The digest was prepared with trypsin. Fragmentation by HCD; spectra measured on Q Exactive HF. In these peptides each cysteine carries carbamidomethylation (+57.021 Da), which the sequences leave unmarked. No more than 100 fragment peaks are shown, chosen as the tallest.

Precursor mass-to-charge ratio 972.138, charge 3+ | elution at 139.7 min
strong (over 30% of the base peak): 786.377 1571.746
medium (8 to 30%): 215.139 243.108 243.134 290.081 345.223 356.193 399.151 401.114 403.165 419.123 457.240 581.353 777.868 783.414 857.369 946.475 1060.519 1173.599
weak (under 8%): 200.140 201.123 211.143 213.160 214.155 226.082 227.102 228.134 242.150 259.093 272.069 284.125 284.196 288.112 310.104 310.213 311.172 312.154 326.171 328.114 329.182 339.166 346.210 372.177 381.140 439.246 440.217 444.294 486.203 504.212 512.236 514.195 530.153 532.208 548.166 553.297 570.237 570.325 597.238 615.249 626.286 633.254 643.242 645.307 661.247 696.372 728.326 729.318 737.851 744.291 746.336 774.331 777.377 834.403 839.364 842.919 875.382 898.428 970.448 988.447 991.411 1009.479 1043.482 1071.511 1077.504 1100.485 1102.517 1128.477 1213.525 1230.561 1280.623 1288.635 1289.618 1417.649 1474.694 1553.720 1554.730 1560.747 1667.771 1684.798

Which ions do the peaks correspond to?
345.22 y3+ | 444.29 y4+ | 581.35 y5+ | 696.37 y6+ | 783.41 y7+ | 946.48 y8+ | 1060.52 y9+ | 1173.60 y10+ | 1288.64 y11+ | 1474.69 y13+ | 737.85 y13++ | 1571.75 y14+ | 786.38 y14++ | 842.92 y15++ | 243.13 b2+ | 372.18 b3+ | 532.21 b4+ | 661.25 b5+ | 774.33 b6+ | 875.38 b7+ | 1102.52 b9+ | 1230.56 b10+ | 1043.48 y9-NH3+ | 1553.72 y14-H2O+ | 1554.73 y14-NH3+ | 777.38 y14-H2O++ | 777.87 y14-NH3++ | 834.40 y15-NH3++ | 898.43 y16-NH3++ | 514.20 b4-H2O+ | 643.24 b5-H2O+ | 857.37 b7-H2O+ | 970.45 b8-H2O+ | 215.14 a2+ | 504.21 a4+ | 633.25 a5+ | 746.34 a6+ | 200.14 int LN-CO | 211.14 int IP | 214.16 int QI-CO | 228.13 int LN | 242.15 int QI | 243.11 int NQ | 259.09 int EE | 272.07 int EC-H2O | 284.13 int PGE | 290.08 int EC | 311.17 int TLN-H2O | 329.18 int TLN | 356.19 int LNQ | 399.15 int PGED | 401.11 int EEC-H2O | 403.17 int CEI | 419.12 int EEC | 457.24 int TLNQ | 512.24 int PGEDL | 548.17 int EECE

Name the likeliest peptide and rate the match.
LEECEITLNQIPGEDLNYSDHVGLR
Match confidence: 99%
Competing matches: none close